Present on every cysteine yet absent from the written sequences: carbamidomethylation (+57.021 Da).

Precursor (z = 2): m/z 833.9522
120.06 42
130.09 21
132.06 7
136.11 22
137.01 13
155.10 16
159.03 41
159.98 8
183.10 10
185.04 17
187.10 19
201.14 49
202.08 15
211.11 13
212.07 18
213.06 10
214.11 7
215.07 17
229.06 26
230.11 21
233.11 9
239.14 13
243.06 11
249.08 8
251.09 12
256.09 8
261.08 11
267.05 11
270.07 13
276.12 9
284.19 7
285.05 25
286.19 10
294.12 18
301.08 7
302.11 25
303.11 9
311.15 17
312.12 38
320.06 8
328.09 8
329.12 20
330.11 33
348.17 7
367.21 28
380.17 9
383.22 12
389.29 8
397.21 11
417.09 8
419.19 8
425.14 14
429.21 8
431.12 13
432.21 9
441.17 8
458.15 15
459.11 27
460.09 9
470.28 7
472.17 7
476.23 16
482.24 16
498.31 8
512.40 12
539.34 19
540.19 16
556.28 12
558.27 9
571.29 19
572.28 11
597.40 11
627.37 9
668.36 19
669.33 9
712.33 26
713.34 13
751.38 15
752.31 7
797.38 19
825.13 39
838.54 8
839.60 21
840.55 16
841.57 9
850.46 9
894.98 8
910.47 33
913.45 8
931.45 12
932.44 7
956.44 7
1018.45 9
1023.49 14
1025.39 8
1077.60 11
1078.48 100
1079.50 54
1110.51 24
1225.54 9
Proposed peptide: QTVFLPMVGLVDPDK(+8) (0.99)
Mods: a heavy SILAC label on K15
Elemental formula: C70[13C]6H123N15[15N]2O22S
Monoisotopic mass: 1665.8891 Da
Matched intensity: 34%
Protein's organism: Saccharomyces cerevisiae
Observed mass: 1665.890 Da
Peak assignments: 155.10 = y1, 270.07 = y2, 367.21 = y3, 482.24 = y4, 751.38 = y7, 850.46 = y8, 1078.48 = y10, 329.12 = b3, 476.23 = b4, 212.07 = b2-H2O, 311.15 = b3-H2O, 312.12 = b3-NH3, 458.15 = b4-H2O, 459.11 = b4-NH3, 571.29 = b5-H2O, 668.36 = b6-H2O, 956.44 = b9-NH3, 301.08 = a3, 825.13 = precursor-H2O^2, 120.06 = imm F, 460.09 = b4-NH3 isotope, 752.31 = y7 isotope, 1079.50 = y10 isotope

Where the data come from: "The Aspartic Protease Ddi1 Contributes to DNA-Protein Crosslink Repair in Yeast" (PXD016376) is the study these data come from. The origin of the sample is Saccharomyces cerevisiae. Sample conditions: material: chromatin fraction. Protein digestion was performed with trypsin. Instrument: Orbitrap Fusion, HCD. Fragments were measured at unit resolution, so match them within 0.5 m/z.